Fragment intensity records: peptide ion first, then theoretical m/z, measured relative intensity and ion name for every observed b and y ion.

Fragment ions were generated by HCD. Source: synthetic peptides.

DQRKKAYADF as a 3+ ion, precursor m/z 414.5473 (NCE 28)
166.086	94	y1
244.093	2	b2
281.113	11	y2
328.696	2	b5^2
364.214	3	b6^2
421.724	2	y7^2
445.746	9	b7^2
481.264	57	b8^2
499.775	2	y8^2
528.289	2	b4
538.778	100	b9^2
656.384	2	b5
727.421	2	b6

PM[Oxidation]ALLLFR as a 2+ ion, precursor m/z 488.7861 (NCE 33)
175.119	17	y1
245.095	40	b2
316.133	19	b3
322.187	9	y2
429.217	7	b4
435.271	18	y3
440.260	4	y7^2
542.301	4	b5
548.355	31	y4
655.385	2	b6
661.440	30	y5
732.477	100	y6
879.512	30	y7

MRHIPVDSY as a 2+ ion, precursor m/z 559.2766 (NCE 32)
182.081	31	y1
269.113	21	y2
269.650	6	b4^2
288.149	12	b2
318.176	17	b5^2
367.710	7	b6^2
384.140	4	y3
425.208	41	b3
468.740	6	b8^2
483.209	1	y4
538.292	100	b4
580.261	25	y5
635.345	2	b5
693.345	1	y6
734.413	14	b6
849.440	36	b7
936.472	7	b8

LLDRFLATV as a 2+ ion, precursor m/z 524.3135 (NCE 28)
118.086	28	y1
219.134	44	y2
227.175	23	b2
758.456	14	b6
821.452	100	y7
829.493	61	b7
930.541	25	b8
934.536	38	y8